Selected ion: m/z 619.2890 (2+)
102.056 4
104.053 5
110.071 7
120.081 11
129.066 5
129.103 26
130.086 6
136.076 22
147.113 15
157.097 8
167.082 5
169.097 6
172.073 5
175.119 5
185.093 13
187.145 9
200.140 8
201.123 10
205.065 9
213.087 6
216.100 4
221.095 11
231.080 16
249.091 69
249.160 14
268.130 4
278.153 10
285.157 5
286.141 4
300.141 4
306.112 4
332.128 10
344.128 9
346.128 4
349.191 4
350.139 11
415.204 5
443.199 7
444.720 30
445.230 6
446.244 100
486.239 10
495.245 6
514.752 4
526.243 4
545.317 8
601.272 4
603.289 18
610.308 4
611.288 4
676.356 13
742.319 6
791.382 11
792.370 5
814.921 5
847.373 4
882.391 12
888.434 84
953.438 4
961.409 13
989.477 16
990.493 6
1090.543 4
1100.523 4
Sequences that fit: {"M[Oxidation]TTPDMVPAMK": "secure"}
Modifications: oxidation on M1
Molecular formula: C51H88N12O17S3
Monoisotopic mass: 1236.5553 Da
Explained intensity: 68%
Backbone bonds with an ion: 9 of 10
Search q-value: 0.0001
Protein: Phosphoenolpyruvate synthase (ppsA, Q6LY97)
Location: 374-384
Order taken from the database: M1-T2
Peak labels: 104.053 M immonium, 129.103 y_1-H2O, 130.086 y_1-NH3, 147.113 y_1, 169.097 int. PA, 185.093 b_2-CH4SO, 213.087 int. PD, 221.095 a_2, 231.080 b_2-H2O, 249.091 b_2, 278.153 y_2, 286.141 b_3-CH4SO, 300.141 int. PAM, 332.128 b_3-H2O, 344.128 int. PDM, 349.191 y_3, 350.139 b_3, 443.199 int. PDMV, 444.720 y_8++, 446.244 y_4, 486.239 y_9-H2O++, 495.245 y_9++, 545.317 y_5, 611.288 int. PDMVPA, 676.356 y_6, 791.382 y_7, 888.434 y_8, 989.477 y_9

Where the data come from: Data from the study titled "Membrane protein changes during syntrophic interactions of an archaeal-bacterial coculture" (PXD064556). Species in the dataset: Nitratidesulfovibrio vulgaris str. Hildenborough and Methanococcus maripaludis S2. The sample: treatment: monoculture; material: whole cells; medium: CCMA medium, anaerobic, 37 °C; time: stationary phase. Enzyme: trypsin. MS2 spectra: HCD, acquired on Orbitrap Exploris 480.